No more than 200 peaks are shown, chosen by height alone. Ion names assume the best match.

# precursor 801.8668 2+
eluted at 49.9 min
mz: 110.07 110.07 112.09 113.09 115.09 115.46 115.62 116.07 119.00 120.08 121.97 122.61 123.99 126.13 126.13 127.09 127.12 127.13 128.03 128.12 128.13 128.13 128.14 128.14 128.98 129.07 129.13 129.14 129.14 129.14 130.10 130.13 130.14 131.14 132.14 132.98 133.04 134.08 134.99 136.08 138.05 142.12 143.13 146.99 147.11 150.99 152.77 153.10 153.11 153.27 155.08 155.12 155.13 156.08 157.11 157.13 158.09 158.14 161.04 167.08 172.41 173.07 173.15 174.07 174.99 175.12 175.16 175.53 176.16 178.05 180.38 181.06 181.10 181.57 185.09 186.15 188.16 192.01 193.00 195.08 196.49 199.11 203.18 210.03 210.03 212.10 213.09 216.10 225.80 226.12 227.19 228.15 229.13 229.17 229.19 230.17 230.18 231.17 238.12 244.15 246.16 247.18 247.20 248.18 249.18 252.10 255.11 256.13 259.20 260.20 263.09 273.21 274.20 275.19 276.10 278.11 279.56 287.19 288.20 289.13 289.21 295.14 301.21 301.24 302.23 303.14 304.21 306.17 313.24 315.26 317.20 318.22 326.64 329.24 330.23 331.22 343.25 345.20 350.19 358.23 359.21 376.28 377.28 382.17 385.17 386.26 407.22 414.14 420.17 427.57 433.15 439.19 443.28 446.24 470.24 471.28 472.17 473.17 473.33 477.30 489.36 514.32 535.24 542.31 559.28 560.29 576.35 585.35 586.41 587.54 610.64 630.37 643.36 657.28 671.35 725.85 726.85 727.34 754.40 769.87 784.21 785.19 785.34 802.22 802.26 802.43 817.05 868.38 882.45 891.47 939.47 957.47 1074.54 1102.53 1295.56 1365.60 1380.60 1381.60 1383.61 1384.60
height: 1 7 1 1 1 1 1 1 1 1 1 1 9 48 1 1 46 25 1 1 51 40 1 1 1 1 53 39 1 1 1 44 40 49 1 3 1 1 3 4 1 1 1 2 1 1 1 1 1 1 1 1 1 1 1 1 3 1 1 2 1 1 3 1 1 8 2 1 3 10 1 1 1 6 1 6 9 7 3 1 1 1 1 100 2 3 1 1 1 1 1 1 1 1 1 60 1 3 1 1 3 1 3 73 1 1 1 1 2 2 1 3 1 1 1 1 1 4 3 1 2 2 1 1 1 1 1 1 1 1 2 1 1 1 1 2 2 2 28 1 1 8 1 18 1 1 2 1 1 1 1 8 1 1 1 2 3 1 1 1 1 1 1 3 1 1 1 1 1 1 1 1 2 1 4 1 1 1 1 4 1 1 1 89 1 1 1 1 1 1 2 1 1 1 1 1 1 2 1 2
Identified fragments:
175.12  y(1)+ +R
657.28  y(5)+
785.34  y(6)+ +Q
287.19  b(1)+ +[+229.1629]-G
471.28  b(3)+ +PS
542.31  b(4)+ +A
671.35  b(5)+ +E
157.11  y(1)-H2O+
158.09  y(1)-NH3+
289.13  y(2)-NH3+
420.17  y(3)-NH3+
868.38  y(7)-CH4SO+
754.40  b(6)-CH4SO+
882.45  b(7)-CH4SO+
939.47  b(8)-CH4SO+
1102.53  b(9)-CH4SO+
259.20  a(1)+
443.28  a(3)+
514.32  a(4)+
643.36  a(5)+
769.87  precursor-CH4SO++
112.09  imm(R-NH3)
136.08  imm(Y)
230.17  whole tag
126.13  tag reporter
126.13  tag reporter
127.12  tag reporter
127.13  tag reporter
128.12  tag reporter
128.13  tag reporter
128.13  tag reporter
128.14  tag reporter
128.14  tag reporter
129.13  tag reporter
129.14  tag reporter
129.14  tag reporter
129.14  tag reporter
130.13  tag reporter
130.14  tag reporter
131.14  tag reporter
132.14  tag reporter isotope
231.17  whole tag isotope
Peptide matches:
1) [+229.1629]-GPSAEM[+15.9949]QGYMMR | 90%
Mass error: -0.8 ppm
Cleavages seen: 7 of 11
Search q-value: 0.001
Protein match: Ras/Rap GTPase-activating protein SynGAP (Syngap1, F6SEU4)
Location: 750-761
Precursor neutral mass: 1601.719 Da
Order not shown by the fragments: P2-S3, G8-M11

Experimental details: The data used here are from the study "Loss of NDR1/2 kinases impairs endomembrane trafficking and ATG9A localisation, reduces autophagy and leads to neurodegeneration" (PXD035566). Organism of origin: Mus musculus. Sample conditions: strain: C57BL/6J background; material: hippocampus; time: postnatal day 20; extract: total proteome (phospho-enrichment flow-through), high-pH reversed-phase fraction; tmt mix: 5 control and 5 Ndr1/2 double knockout hippocampi; fraction: high-pH fraction 4. The proteins were cleaved with trypsin. Data were collected with HCD fragmentation on Orbitrap Eclipse.